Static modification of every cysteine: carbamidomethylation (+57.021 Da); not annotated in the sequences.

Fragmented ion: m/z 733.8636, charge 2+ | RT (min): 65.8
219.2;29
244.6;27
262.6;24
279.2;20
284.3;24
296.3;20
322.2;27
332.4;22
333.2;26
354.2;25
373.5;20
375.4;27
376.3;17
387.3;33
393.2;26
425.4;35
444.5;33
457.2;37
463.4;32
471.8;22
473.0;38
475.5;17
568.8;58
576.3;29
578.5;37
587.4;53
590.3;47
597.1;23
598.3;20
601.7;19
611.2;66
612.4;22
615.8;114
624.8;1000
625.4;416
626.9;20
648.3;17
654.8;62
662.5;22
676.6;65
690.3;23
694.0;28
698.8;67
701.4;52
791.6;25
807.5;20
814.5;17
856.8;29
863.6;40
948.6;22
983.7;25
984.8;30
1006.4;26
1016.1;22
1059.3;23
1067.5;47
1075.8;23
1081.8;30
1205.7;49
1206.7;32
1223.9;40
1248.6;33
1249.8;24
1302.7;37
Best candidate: AFPAW[+31.9898]ADTSILSR
ID confidence: strong
PTMs: dioxidation on W5
Formula: C66H99N17O21
Calculated mass: 1465.7201 Da
Error: -5.1 ppm
Precursor neutral mass: 1465.713 Da
Order not fixed by the main ion series: A1-F2, P3-A4, W5-I10, S12-R13
Assigned peaks: y3 (375.4), y11 (1248.6), y11^2+ (624.8), b2 (219.2), b4 (387.3), b11 (1205.7), y11-H2O^2+ (615.8), b5-H2O (587.4), b11 13C (1206.7), y11 13C (1249.8)

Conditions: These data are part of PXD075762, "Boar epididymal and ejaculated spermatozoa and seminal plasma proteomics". The sample was sourced from Sus scrofa domesticus. Recorded for this sample: strain: Pietrain; material: epididymal spermatozoa; health: mature fertile; fraction: gel band 18; extract: SDS extraction, SDS-PAGE in-gel tryptic digest. For digestion, trypsin was used. Fragmentation by CID; spectra measured on LTQ Orbitrap Velos. Low-resolution MS/MS; allow 0.5 m/z on fragment masses.